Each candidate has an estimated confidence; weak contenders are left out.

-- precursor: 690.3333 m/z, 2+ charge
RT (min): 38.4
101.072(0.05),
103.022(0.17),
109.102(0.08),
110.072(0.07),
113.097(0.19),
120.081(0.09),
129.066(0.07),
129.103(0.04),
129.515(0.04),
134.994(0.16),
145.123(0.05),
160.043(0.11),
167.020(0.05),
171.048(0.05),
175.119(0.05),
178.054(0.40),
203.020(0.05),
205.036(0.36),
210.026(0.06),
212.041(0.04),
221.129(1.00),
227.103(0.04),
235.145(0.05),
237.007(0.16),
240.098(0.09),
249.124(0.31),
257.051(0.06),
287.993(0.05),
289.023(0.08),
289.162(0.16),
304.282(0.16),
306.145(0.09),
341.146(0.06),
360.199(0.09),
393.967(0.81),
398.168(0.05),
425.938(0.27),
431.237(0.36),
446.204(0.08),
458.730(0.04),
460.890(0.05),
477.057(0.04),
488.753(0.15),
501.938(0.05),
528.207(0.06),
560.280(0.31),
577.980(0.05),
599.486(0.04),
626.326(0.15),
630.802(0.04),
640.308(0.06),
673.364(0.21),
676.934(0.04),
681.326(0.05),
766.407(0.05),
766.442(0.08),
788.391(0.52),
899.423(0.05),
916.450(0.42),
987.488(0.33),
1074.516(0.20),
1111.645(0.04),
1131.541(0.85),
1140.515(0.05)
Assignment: TFGSAQDLEAAGGR
Confidence: very strong
Share of listed intensity explained: 53%
Bond coverage: 11 of 13
Residues whose order the peaks leave open: T1-F2
Fragment ions:
101.072(0.05) [immonium Q],
103.022(0.17) [n/a],
109.102(0.08) [n/a],
110.072(0.07) [n/a],
113.097(0.19) [n/a],
120.081(0.09) [immonium F],
129.066(0.07) [int. AG],
129.103(0.04) [n/a],
129.515(0.04) [n/a],
134.994(0.16) [n/a],
145.123(0.05) [n/a],
160.043(0.11) [n/a],
167.020(0.05) [n/a],
171.048(0.05) [n/a],
175.119(0.05) [y1],
178.054(0.40) [n/a],
203.020(0.05) [n/a],
205.036(0.36) [n/a],
210.026(0.06) [n/a],
212.041(0.04) [n/a],
221.129(1.00) [a2],
227.103(0.04) [n/a],
235.145(0.05) [n/a],
237.007(0.16) [n/a],
240.098(0.09) [n/a],
249.124(0.31) [b2],
257.051(0.06) [n/a],
287.993(0.05) [n/a],
289.023(0.08) [n/a],
289.162(0.16) [y3],
304.282(0.16) [n/a],
306.145(0.09) [b3],
341.146(0.06) [n/a],
360.199(0.09) [y4],
393.967(0.81) [n/a],
398.168(0.05) [n/a],
425.938(0.27) [n/a],
431.237(0.36) [y5],
446.204(0.08) [b5-H2O],
458.730(0.04) [y9++],
460.890(0.05) [n/a],
477.057(0.04) [n/a],
488.753(0.15) [n/a],
501.938(0.05) [n/a],
528.207(0.06) [n/a],
560.280(0.31) [y6],
577.980(0.05) [n/a],
599.486(0.04) [n/a],
626.326(0.15) [n/a],
630.802(0.04) [y13-H2O++],
640.308(0.06) [n/a],
673.364(0.21) [y7],
676.934(0.04) [n/a],
681.326(0.05) [precursor-H2O++],
766.407(0.05) [n/a],
766.442(0.08) [n/a],
788.391(0.52) [y8],
899.423(0.05) [y9-NH3],
916.450(0.42) [y9],
987.488(0.33) [y10],
1074.516(0.20) [y11],
1111.645(0.04) [n/a],
1131.541(0.85) [y12],
1140.515(0.05) [n/a]

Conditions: The biological source of the sample is Homo sapiens. Recorded for this sample: strain: U2OS; material: cells; method: Q Exactive HF; fraction: F1. The peptides come from proteins digested with trypsin. Fragment ions were generated by HCD.